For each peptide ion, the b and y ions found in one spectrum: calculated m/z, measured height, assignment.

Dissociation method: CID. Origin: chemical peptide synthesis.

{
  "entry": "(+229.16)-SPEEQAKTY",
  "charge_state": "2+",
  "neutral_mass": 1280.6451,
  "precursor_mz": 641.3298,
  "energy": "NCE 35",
  "MZ": [550.793, 871.436, 999.531, 610.320, 800.399, 543.298, 672.340, 500.269, 283.129, 411.224, 317.202, 482.261, 483.232, 739.362, 965.457],
  "i": [1.00, 0.96, 0.41, 0.35, 0.33, 0.14, 0.14, 0.10, 0.08, 0.08, 0.06, 0.06, 0.04, 0.04, 0.04],
  "annotation": ["b8++", "b6+", "b7+", "y5+", "b5+", "b3+", "b4+", "b7++", "y2+", "y3+", "b1+", "y4+", "y8++", "y6+", "y8+"]
}

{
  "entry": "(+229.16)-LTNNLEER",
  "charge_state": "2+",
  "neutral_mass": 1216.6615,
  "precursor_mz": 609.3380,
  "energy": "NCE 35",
  "MZ": [914.514, 1043.557, 875.422, 304.162, 672.388, 785.472, 558.345, 343.254, 774.374, 444.302, 175.119, 546.288, 660.331, 433.204, 273.648, 330.669, 387.691],
  "i": [1.00, 0.69, 0.52, 0.43, 0.37, 0.33, 0.21, 0.20, 0.13, 0.12, 0.11, 0.09, 0.08, 0.07, 0.02, 0.02, 0.02],
  "annotation": ["b6+", "b7+", "y7+", "y2+", "b4+", "b5+", "b3+", "b1+", "y6+", "b2+", "y1+", "y4+", "y5+", "y3+", "y4++", "y5++", "y6++"]
}

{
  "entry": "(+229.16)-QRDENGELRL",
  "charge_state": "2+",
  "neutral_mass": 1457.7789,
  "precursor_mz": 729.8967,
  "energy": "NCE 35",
  "MZ": [664.349, 1058.506, 629.357, 401.287, 830.437, 701.394, 288.203, 945.464, 758.399, 514.330, 529.757, 587.351, 586.299, 929.464, 1171.590, 358.229, 872.442, 473.235, 530.330, 551.286, 436.725],
  "i": [1.00, 0.74, 0.56, 0.52, 0.46, 0.23, 0.18, 0.14, 0.11, 0.09, 0.08, 0.08, 0.07, 0.06, 0.05, 0.04, 0.04, 0.02, 0.02, 0.02, 0.01],
  "annotation": ["b9++", "b7+", "b3+", "y3+", "y7+", "y6+", "y2+", "y8+", "b4+", "b2+", "b7++", "y5+", "b8++", "b6+", "b8+", "b1+", "b5+", "y8++", "y4+", "y9++", "b5++"]
}

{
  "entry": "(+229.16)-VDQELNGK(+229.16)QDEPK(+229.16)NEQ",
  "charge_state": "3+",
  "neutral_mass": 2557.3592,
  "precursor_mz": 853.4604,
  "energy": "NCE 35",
  "MZ": [793.433, 815.944, 973.515, 929.507, 444.266, 1058.058, 1115.571, 701.367, 671.890, 735.919, 872.965, 814.451, 928.494, 1088.542, 1142.131, 329.239, 985.515, 994.028, 572.324, 787.433, 857.954, 1216.601, 747.420, 1085.110, 1585.859, 1714.901],
  "i": [1.00, 0.52, 0.36, 0.35, 0.25, 0.20, 0.13, 0.11, 0.09, 0.08, 0.07, 0.06, 0.05, 0.05, 0.05, 0.04, 0.04, 0.04, 0.03, 0.03, 0.03, 0.03, 0.02, 0.01, 0.01, 0.01],
  "annotation": ["b10++", "y10++", "y6+", "y12++", "b2+", "y14++", "y15++", "b4+", "b8++", "b9++", "y11++", "b5+", "b6+", "y7+", "b14++", "b1+", "b7+", "y13++", "b3+", "y9++", "b11++", "y8+", "y4+", "b13++", "b10+", "b11+"]
}

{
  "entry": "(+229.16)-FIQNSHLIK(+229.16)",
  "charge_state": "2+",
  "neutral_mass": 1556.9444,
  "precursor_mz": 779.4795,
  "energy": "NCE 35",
  "MZ": [376.276, 489.360, 1182.683, 1069.599, 490.323, 377.239, 602.444, 956.515, 732.424, 826.535, 618.381, 739.503, 819.456, 940.578, 1181.720, 1068.636, 591.845, 478.761, 535.303, 534.822, 470.793, 370.255],
  "i": [1.00, 0.71, 0.70, 0.68, 0.66, 0.60, 0.55, 0.55, 0.45, 0.44, 0.43, 0.38, 0.37, 0.35, 0.33, 0.32, 0.18, 0.17, 0.11, 0.06, 0.05, 0.02],
  "annotation": ["y1+", "y2+", "b8+", "b7+", "b2+", "b1+", "y3+", "b6+", "b4+", "y5+", "b3+", "y4+", "b5+", "y6+", "y8+", "y7+", "b8++", "b6++", "b7++", "y7++", "y6++", "y4++"]
}

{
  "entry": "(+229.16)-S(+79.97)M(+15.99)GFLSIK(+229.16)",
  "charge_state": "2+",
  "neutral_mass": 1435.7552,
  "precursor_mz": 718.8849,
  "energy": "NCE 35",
  "MZ": [376.276, 689.476, 576.392, 489.360, 893.566, 861.378, 1040.601, 397.169, 748.294, 836.544, 601.225, 1061.494, 345.242, 948.410, 447.287, 544.204, 418.776],
  "i": [1.00, 0.74, 0.61, 0.39, 0.35, 0.31, 0.29, 0.22, 0.19, 0.16, 0.14, 0.14, 0.04, 0.04, 0.03, 0.03, 0.01],
  "annotation": ["y1+", "y4+", "y3+", "y2+", "y6+", "b5+", "y7+", "b1+", "b4+", "y5+", "b3+", "b7+", "y4++", "b6+", "y6++", "b2+", "y5++"]
}

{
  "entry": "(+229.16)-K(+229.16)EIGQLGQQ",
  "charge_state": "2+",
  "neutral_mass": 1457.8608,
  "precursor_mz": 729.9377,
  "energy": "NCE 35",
  "MZ": [656.903, 564.363, 507.821, 592.874, 1014.635, 716.471, 829.555, 1127.719, 587.428, 1184.740, 445.241, 886.576, 1312.799, 443.792, 630.321, 275.135, 332.156, 743.405],
  "i": [1.00, 0.29, 0.28, 0.20, 0.13, 0.09, 0.09, 0.07, 0.06, 0.06, 0.04, 0.04, 0.03, 0.02, 0.02, 0.01, 0.01, 0.01],
  "annotation": ["b8++", "b6++", "b5++", "b7++", "b5+", "b2+", "b3+", "b6+", "b1+", "b7+", "y4+", "b4+", "b8+", "b4++", "y6+", "y2+", "y3+", "y7+"]
}

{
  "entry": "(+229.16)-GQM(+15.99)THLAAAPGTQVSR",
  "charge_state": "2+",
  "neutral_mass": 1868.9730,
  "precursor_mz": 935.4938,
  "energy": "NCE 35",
  "MZ": [744.400, 957.511, 1126.588, 815.437, 886.474, 913.476, 1070.595, 984.513, 1055.551, 1207.654, 800.392],
  "i": [1.00, 0.45, 0.45, 0.36, 0.36, 0.27, 0.27, 0.18, 0.18, 0.18, 0.09],
  "annotation": ["y7+", "y10+", "b9+", "y8+", "y9+", "b6+", "y11+", "b7+", "b8+", "y12+", "b5+"]
}

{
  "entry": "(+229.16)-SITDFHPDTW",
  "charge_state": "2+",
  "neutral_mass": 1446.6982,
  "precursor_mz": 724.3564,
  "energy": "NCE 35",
  "MZ": [930.488, 646.361, 518.225, 571.788, 793.429, 802.352, 622.311, 465.748, 306.145, 430.286, 514.274, 531.334, 655.283, 317.202, 566.259, 1018.427],
  "i": [1.00, 0.74, 0.47, 0.47, 0.32, 0.26, 0.21, 0.13, 0.10, 0.03, 0.03, 0.03, 0.03, 0.02, 0.02, 0.01],
  "annotation": ["b6+", "b4+", "y4+", "b8++", "b5+", "y6+", "b9++", "b6++", "y2+", "b2+", "b7++", "b3+", "y5+", "b1+", "y9++", "y8+"]
}